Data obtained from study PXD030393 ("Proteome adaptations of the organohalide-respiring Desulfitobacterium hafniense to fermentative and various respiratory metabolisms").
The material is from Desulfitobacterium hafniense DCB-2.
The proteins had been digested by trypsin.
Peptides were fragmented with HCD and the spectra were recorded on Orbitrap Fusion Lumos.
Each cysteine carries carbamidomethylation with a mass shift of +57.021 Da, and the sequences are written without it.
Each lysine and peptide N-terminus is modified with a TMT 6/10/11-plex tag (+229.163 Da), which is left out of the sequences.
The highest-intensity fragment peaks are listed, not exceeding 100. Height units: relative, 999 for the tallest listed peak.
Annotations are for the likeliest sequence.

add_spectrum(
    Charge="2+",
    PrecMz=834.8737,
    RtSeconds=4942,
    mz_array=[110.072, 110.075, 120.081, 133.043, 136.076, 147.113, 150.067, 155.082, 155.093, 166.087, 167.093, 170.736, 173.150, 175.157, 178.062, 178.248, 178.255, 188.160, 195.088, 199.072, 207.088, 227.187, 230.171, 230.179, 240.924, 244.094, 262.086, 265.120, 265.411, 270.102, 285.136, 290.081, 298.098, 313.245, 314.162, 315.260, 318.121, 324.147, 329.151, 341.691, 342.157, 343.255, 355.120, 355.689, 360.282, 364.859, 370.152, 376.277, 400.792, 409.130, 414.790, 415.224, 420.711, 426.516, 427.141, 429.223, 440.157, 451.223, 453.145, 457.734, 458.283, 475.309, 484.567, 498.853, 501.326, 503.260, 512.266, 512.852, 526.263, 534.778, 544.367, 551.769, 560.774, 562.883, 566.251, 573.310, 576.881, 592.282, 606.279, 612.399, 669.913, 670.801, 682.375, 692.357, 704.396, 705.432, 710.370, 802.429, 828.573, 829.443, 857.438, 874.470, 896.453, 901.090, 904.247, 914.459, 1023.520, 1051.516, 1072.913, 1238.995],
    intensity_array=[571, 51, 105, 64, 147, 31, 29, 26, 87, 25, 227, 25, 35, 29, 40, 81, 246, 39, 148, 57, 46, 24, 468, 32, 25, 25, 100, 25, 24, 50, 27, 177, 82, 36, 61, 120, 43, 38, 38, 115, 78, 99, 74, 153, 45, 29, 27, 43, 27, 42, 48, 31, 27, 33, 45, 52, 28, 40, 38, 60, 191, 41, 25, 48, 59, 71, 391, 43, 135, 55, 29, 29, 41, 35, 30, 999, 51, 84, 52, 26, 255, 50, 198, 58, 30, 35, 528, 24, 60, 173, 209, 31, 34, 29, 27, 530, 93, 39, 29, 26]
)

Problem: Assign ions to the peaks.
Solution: 166.087 y1 +F, 329.151 y2 +Y, 343.255 b1 +I, 458.283 b2 +D, 573.310 b3 +D, 710.370 b4 +H, 857.438 b5 +F, 429.223 b5^2, 914.459 b6 +G, 457.734 b6^2, 1051.516 b7 +H, 526.263 b7^2, 606.279 b8^2 +C, 670.801 b9^2 +E, 692.357 b4-H2O, 896.453 b6-H2O, 315.260 a1, 682.375 a4, 829.443 a5, 1023.520 a7, 167.093 GH-CO internal, 195.088 GH internal, 262.086 CE-CO internal, 270.102 HC-CO internal, 285.136 HF internal, 290.081 CE internal, 298.098 HC internal, 342.157 HFG internal, 355.120 GHC internal, 409.130 HCE-H2O internal, 427.141 HCE internal, 453.145 CEY internal, 110.072 immonium H, 120.081 immonium F, 133.043 immonium C(cam), 136.076 immonium Y, 230.171 tag ion

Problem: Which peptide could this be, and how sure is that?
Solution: IDDHFGHCEYF (confidence 99%)

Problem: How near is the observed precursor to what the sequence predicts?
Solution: The theoretical m/z is 834.8693, which gives an error of +5.2 ppm.